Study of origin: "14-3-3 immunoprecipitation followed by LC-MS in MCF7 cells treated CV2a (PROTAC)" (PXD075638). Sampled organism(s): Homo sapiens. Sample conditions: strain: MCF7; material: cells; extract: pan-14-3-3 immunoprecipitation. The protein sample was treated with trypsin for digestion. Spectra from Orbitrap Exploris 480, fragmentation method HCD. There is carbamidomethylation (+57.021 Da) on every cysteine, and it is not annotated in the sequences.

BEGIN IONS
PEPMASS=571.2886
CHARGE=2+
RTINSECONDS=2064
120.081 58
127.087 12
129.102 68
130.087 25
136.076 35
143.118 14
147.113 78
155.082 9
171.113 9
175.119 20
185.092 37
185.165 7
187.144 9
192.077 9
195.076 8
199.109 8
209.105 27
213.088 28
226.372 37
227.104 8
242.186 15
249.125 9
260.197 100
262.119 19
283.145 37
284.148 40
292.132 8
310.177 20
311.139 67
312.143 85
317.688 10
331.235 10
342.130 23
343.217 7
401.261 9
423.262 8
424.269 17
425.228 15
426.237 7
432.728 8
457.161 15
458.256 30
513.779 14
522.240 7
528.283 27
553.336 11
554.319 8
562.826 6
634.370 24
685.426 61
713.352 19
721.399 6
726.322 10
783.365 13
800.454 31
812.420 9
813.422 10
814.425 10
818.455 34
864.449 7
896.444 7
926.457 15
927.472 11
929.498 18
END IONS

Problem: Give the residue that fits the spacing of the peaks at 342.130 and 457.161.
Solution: Subtraction gives 115.031, which matches the residue mass of aspartate (D) (115.027).

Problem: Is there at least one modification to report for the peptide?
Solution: No modifications to list.

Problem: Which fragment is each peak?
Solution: y1 147.11, y2 260.20, y3 331.24, y7 685.43, y7++ 343.22, y8 800.45, y9 929.50, y10++ 513.78, b2 213.09, b3 342.13, b4 457.16, y1-H2O 129.10, y1-NH3 130.09, y2-H2O 242.19, b2-H2O 195.08, a2 185.09, internal PSAVA 426.24

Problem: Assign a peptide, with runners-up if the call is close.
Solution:
1. DPEDPSAVALK	99%

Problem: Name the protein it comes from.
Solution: Phosphatidylinositol 4-kinase beta (PI4KB, Q9UBF8), residues 524 to 534.